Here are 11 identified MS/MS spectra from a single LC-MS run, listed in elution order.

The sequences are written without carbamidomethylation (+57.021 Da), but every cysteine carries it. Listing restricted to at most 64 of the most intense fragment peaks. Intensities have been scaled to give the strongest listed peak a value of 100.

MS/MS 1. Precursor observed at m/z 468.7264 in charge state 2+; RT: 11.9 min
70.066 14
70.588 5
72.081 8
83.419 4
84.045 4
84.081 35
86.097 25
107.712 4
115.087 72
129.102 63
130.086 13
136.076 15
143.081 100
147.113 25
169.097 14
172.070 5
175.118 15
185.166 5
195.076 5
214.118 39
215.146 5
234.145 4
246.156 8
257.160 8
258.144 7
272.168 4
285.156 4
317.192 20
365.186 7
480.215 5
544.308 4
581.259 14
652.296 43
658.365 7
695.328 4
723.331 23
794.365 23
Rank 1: AAAAATDMSK, very strong
Molecular formula: C37H65N11O15S; Explained intensity: 72%; Observed mass: 935.438 Da
Interpreted peaks: 84.081 is imm(K-NH3); 115.087 is a2; 129.102 is y1-H2O; 130.086 is y1-NH3; 143.081 is b2; 147.113 is y1; 214.118 is b3; 234.145 is y2; 257.160 is a4; 285.156 is b4; 365.186 is y3; 480.215 is y4; 581.259 is y5; 652.296 is y6; 723.331 is y7; 794.365 is y8

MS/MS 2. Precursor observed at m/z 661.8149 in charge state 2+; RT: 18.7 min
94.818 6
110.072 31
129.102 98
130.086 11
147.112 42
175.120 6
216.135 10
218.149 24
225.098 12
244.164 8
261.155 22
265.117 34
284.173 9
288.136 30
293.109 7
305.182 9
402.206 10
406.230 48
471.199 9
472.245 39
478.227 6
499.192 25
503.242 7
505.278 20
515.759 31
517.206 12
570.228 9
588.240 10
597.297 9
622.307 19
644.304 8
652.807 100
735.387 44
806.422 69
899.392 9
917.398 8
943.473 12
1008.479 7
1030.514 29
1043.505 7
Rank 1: EYSHALTDTSAK, very strong
Molecular formula: C56H87N15O22; Explained intensity: 82%; Protein's organism: Nasonia vitripennis; Observed mass: 1321.615 Da
Interpreted peaks: 110.072 is imm(H); 129.102 is y1-H2O; 130.086 is y1-NH3; 147.112 is y1; 218.149 is y2; 225.098 is int SH; 265.117 is a2; 293.109 is b2; 305.182 is y3; 406.230 is y4; 472.245 is y9++; 499.192 is b4-H2O; 503.242 is y5-H2O; 515.759 is y10++; 517.206 is b4; 570.228 is b5-H2O; 588.240 is b5; 597.297 is y11++; 622.307 is y6; 652.807 is precursor-H2O++; 735.387 is y7; 806.422 is y8; 899.392 is b8-H2O; 917.398 is b8; 943.473 is y9; 1030.514 is y10

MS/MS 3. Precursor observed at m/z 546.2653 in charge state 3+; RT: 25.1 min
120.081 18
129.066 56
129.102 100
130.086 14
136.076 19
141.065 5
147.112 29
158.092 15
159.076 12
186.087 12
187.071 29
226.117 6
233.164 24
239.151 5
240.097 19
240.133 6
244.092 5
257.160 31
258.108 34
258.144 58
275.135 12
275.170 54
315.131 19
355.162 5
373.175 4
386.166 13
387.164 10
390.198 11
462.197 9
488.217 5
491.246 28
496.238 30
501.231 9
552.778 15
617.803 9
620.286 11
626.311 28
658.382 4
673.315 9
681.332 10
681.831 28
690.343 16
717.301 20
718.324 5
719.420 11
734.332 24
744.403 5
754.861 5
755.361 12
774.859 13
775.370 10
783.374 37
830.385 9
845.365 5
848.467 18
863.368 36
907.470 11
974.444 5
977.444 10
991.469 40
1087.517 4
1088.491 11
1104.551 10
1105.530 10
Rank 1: AGEQFIKENETDQK, very strong
Molecular formula: C69H109N19O27; Explained intensity: 78%; Protein's organism: Nasonia vitripennis; Observed mass: 1635.774 Da
Interpreted peaks: 120.081 is imm(F); 129.066 is b2; 129.102 is y1-H2O; 130.086 is y1-NH3; 147.112 is y1; 159.076 is int GE-CO; 187.071 is int GE; 240.097 is b3-H2O; 244.092 is int EN; 257.160 is y2-H2O; 258.108 is b3; 258.144 is y2-NH3; 275.170 is y2; 315.131 is int GEQ; 373.175 is y3-NH3; 386.166 is b4; 390.198 is y3; 462.197 is int GEQF; 491.246 is y4; 496.238 is y8++; 501.231 is int KENE; 552.778 is y9++; 617.803 is y10-NH3++; 620.286 is y5; 626.311 is y10++; 681.332 is y11-H2O++; 681.831 is y11-NH3++; 690.343 is y11++; 717.301 is y6-NH3; 734.332 is y6; 754.861 is y12++; 774.859 is y13-NH3++; 783.374 is y13++; 845.365 is y7-H2O; 863.368 is y7; 974.444 is y8-NH3; 991.469 is y8; 1087.517 is y9-NH3; 1104.551 is y9

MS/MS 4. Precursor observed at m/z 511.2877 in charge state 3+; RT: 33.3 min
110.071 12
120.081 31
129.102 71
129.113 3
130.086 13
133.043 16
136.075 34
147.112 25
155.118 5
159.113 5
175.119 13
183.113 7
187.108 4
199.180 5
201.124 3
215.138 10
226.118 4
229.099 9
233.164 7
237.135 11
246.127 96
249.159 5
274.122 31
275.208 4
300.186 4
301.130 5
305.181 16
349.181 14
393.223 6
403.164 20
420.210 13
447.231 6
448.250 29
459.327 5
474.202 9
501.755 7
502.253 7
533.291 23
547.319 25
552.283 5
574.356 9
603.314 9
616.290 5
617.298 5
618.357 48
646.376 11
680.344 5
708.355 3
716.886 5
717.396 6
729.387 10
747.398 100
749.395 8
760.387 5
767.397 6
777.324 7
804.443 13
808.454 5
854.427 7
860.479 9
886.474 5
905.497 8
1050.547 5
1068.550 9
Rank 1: VKVHYTGTLLDGTK, very strong
Molecular formula: C69H114N18O21; Explained intensity: 31%; Observed mass: 1530.841 Da
Interpreted peaks: 110.071 is imm(H); 129.102 is y1-H2O; 130.086 is y1-NH3; 136.075 is imm(Y); 147.112 is y1; 155.118 is b3-H2O++; 305.181 is y3; 393.223 is b7++; 420.210 is y4; 533.291 is y5; 603.314 is y11++; 646.376 is y6; 716.886 is y13++; 804.443 is y8; 886.474 is b8; 905.497 is y9; 1050.547 is y10-H2O; 1068.550 is y10
Probably mixed in: CLEAVVSSR (2+), giving 175.119 is y1; 274.122 is b2; 349.181 is y3; 403.164 is b3; 448.250 is y4; 474.202 is b4; 547.319 is y5; 618.357 is y6; 747.398 is y7; 860.479 is y8

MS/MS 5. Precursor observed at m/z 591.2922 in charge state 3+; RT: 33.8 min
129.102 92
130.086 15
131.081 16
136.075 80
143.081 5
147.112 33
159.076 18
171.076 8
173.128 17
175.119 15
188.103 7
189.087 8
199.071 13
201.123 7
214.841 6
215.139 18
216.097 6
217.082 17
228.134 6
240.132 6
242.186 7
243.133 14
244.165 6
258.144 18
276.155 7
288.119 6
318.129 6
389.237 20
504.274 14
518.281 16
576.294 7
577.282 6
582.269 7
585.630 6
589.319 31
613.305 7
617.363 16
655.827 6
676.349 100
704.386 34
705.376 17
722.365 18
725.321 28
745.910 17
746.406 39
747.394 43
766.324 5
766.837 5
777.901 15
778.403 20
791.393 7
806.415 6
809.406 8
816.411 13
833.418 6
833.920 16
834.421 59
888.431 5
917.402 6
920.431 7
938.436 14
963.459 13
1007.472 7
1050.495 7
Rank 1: LKTDTYSESASAELEK, very strong
Molecular formula: C75H122N18O31; Explained intensity: 66%; Observed mass: 1770.855 Da
Interpreted peaks: 129.102 is y1-H2O; 130.086 is y1-NH3; 131.081 is int SA-CO; 136.075 is imm(Y); 147.112 is y1; 159.076 is int SA; 189.087 is int TD-CO; 199.071 is int TD-H2O; 215.139 is int EL-CO; 217.082 is int TD; 242.186 is b2; 243.133 is int EL; 258.144 is y2-H2O; 276.155 is y2; 288.119 is int ESA; 318.129 is int TDT; 389.237 is y3; 518.281 is y4; 589.319 is y5; 676.349 is y6; 722.365 is b6; 747.394 is y7; 791.393 is b7-H2O; 809.406 is b7; 816.411 is y8-H2O; 834.421 is y8; 920.431 is b8-H2O; 938.436 is b8; 963.459 is y9; 1007.472 is b9-H2O; 1050.495 is y10

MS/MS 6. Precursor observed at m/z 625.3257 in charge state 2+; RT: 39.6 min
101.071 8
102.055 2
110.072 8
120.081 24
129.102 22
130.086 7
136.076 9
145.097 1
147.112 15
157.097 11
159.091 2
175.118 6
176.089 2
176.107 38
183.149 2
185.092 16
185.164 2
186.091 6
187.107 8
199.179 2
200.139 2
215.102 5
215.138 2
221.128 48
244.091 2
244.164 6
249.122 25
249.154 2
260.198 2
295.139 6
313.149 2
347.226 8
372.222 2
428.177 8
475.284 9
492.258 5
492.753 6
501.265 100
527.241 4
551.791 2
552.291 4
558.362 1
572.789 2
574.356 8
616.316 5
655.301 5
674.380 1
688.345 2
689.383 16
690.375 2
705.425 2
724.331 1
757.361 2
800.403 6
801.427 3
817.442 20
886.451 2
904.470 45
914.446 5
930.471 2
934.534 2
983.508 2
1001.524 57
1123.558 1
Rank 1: FTPSQDVQSLK, very strong
Molecular formula: C55H88N14O19; Explained intensity: 81%; Protein's organism: Nasonia vitripennis; Observed mass: 1248.637 Da
Interpreted peaks: 101.071 is imm(Q); 120.081 is imm(F); 129.102 is y1-H2O; 130.086 is y1-NH3; 147.112 is y1; 157.097 is int PS-CO; 185.092 is int PS; 187.107 is int DV-CO; 215.102 is int DV; 221.128 is a2; 244.091 is int QD; 249.122 is b2; 260.198 is y2; 295.139 is int PSQ-H2O; 313.149 is int PSQ; 347.226 is y3; 428.177 is int PSQD; 475.284 is y4; 492.258 is y9-H2O++; 492.753 is y9-NH3++; 501.265 is y9++; 527.241 is int PSQDV; 551.791 is y10++; 574.356 is y5; 616.316 is precursor-H2O++; 655.301 is int PSQDVQ; 689.383 is y6; 757.361 is b7-H2O; 800.403 is y7-NH3; 817.442 is y7; 886.451 is y8-H2O; 904.470 is y8; 983.508 is y9-H2O; 1001.524 is y9

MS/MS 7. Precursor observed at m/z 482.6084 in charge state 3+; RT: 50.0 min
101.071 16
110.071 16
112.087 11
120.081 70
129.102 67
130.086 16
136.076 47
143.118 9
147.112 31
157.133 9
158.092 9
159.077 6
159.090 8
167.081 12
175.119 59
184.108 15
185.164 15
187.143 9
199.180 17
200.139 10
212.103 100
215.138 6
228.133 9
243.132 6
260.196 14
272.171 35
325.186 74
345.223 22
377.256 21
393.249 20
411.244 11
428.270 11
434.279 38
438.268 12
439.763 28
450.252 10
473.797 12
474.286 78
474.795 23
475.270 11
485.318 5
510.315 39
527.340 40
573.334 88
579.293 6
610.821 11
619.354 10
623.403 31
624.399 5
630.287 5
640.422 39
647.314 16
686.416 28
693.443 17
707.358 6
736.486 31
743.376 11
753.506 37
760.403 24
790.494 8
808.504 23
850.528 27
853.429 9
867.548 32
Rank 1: FKQENILVEAVR, strong
Molecular formula: C65H108N18O19; Explained intensity: 23%; Observed mass: 1444.803 Da
Interpreted peaks: 101.071 is imm(Q); 112.087 is imm(R-NH3); 120.081 is imm(F); 158.092 is y1-NH3; 175.119 is y1; 345.223 is y3; 573.334 is y5; 630.287 is b5-NH3; 647.314 is b5; 686.416 is y6; 743.376 is b6-NH3; 760.403 is b6

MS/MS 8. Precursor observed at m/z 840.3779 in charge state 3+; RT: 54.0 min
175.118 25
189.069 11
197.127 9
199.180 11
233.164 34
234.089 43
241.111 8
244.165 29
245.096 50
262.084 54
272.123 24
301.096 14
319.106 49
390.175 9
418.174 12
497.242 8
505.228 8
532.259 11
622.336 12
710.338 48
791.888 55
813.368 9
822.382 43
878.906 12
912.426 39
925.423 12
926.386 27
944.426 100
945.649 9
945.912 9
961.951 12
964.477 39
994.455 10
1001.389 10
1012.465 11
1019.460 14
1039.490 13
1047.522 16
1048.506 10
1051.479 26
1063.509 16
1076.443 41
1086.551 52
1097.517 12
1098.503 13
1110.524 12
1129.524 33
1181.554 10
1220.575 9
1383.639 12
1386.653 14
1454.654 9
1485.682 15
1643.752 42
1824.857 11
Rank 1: CTGVDVPM[+15.9949]PYSEKIEYECTPK, strong
Molecular formula: C108H167N25O38S3; Explained intensity: 51%; Protein's organism: Nasonia vitripennis; Observed mass: 2518.112 Da
Interpreted peaks: 197.127 is int VP; 234.089 is a2; 244.165 is y2; 245.096 is int PM[+15.9949]; 262.084 is b2; 272.123 is int GVD; 301.096 is b3-H2O; 319.106 is b3; 390.175 is y6-H2O++; 418.174 is b4; 813.368 is y13-H2O++; 822.382 is y13++; 912.426 is y15-CH4SO++; 926.386 is y7; 944.426 is y15++; 1051.479 is y17++; 1097.517 is y19-CH4SO++; 1129.524 is y19++; 1383.639 is y11; 1643.752 is y13

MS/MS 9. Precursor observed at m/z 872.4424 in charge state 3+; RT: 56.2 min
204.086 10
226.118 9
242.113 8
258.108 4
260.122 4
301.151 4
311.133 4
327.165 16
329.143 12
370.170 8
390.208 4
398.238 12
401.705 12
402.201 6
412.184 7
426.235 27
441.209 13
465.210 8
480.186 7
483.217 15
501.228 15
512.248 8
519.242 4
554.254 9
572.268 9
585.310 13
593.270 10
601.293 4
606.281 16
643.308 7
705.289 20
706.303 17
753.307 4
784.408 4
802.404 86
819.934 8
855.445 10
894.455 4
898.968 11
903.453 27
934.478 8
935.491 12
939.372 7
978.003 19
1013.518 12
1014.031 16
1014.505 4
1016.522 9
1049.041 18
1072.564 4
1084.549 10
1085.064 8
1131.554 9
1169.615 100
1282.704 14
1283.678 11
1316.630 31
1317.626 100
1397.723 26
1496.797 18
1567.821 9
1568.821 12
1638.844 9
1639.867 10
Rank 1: TASSTAAASASAAAVDIPHTSSGLTIEK, very strong
Molecular formula: C109H183N31O43; Explained intensity: 40%; Observed mass: 2614.305 Da
Interpreted peaks: 242.113 is b3-H2O; 260.122 is b3; 301.151 is int AAAS; 329.143 is b4-H2O; 501.228 is b6-H2O; 519.242 is b6; 572.268 is b7-H2O; 585.310 is y11++; 643.308 is b8-H2O; 784.408 is y15++; 819.934 is y16++; 855.445 is y17++; 898.968 is y18++; 934.478 is y19++; 935.491 is y9; 978.003 is y20++; 1013.518 is y21++; 1049.041 is y22++; 1072.564 is y10; 1084.549 is y23++; 1169.615 is y11; 1282.704 is y12; 1397.723 is y13; 1496.797 is y14; 1567.821 is y15; 1568.821 is y15 isotope; 1638.844 is y16
Probably mixed in: FM[+15.9949]GQLCGEECEQDLTPVSESAGR (3+), giving 390.208 is y4; 480.186 is b4; 593.270 is b5; 606.281 is y6; 753.307 is b6; 802.404 is y8; 903.453 is y9; 1131.554 is y11

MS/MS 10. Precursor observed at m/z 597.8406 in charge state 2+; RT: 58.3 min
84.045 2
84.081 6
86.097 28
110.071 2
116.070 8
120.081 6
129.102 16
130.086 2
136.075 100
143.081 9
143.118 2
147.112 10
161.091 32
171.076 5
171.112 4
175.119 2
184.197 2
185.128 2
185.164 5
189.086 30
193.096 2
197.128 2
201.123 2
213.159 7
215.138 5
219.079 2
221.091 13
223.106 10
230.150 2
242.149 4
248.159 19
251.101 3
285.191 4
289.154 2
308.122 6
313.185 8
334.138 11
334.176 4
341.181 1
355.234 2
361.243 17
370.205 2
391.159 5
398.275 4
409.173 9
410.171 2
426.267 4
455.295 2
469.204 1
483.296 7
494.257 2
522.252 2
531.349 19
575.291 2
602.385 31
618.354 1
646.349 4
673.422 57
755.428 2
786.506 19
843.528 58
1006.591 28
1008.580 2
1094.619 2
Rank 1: TSYGLAAGIITK, very strong
Molecular formula: C54H91N13O17; Explained intensity: 88%; Protein's organism: Nasonia vitripennis; Observed mass: 1193.667 Da
Interpreted peaks: 84.081 is imm(K-NH3); 86.097 is imm(L/I); 129.102 is y1-H2O; 130.086 is y1-NH3; 136.075 is imm(Y); 143.081 is int AA; 143.118 is int GL-CO; 147.112 is y1; 161.091 is a2; 171.076 is b2-H2O; 171.112 is int GL; 185.128 is int LA; 189.086 is b2; 193.096 is int YG-CO; 197.128 is int IT-H2O; 215.138 is int IT; 221.091 is int YG; 223.106 is int SY-CO; 230.150 is y2-H2O; 242.149 is int GLA; 248.159 is y2; 251.101 is int SY; 308.122 is int SYG; 313.185 is int GLAA; 334.138 is b3-H2O; 334.176 is int YGL; 355.234 is int AGII; 361.243 is y3; 391.159 is b4-H2O; 409.173 is b4; 494.257 is a5; 522.252 is b5; 531.349 is y5; 602.385 is y6; 673.422 is y7; 786.506 is y8; 843.528 is y9; 1006.591 is y10

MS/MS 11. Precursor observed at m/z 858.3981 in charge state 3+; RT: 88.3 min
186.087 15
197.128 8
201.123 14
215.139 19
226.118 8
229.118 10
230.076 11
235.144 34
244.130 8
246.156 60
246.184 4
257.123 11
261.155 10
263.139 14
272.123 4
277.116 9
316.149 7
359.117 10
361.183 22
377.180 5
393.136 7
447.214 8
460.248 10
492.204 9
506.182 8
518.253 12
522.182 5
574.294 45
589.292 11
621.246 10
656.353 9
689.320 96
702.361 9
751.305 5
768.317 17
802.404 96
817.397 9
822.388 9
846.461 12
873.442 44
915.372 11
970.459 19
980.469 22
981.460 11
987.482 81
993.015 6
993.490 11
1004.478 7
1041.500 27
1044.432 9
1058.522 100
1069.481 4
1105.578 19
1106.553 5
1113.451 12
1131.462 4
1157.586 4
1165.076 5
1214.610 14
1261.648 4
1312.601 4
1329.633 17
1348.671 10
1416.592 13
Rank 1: VYNDEFFESLDGVANALDNVDAR, very strong
Molecular formula: C112H165N29O41; Explained intensity: 77%; Protein's organism: Nasonia vitripennis; Observed mass: 2572.172 Da
Interpreted peaks: 186.087 is int AN; 201.123 is int SL; 229.118 is int LD; 230.076 is int ND; 235.144 is a2; 246.156 is y2; 257.123 is int ANA; 263.139 is b2; 272.123 is int DGV; 277.116 is int EF; 316.149 is int SLD; 359.117 is int NDE; 361.183 is y3; 377.180 is b3; 393.136 is int YND; 460.248 is y4; 492.204 is b4; 522.182 is int YNDE; 574.294 is y5; 621.246 is b5; 689.320 is y6; 768.317 is b6; 802.404 is y7; 873.442 is y8; 970.459 is y9-NH3; 987.482 is y9; 1041.500 is y19++; 1044.432 is b8; 1058.522 is y10; 1113.451 is b9-H2O; 1131.462 is b9; 1157.586 is y11; 1214.610 is y12; 1312.601 is y13-NH3; 1329.633 is y13; 1416.592 is b12

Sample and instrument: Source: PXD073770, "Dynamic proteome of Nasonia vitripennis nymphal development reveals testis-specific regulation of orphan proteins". organism=Nasonia vitripennis. enzyme=trypsin. Data acquired on Q Exactive HF.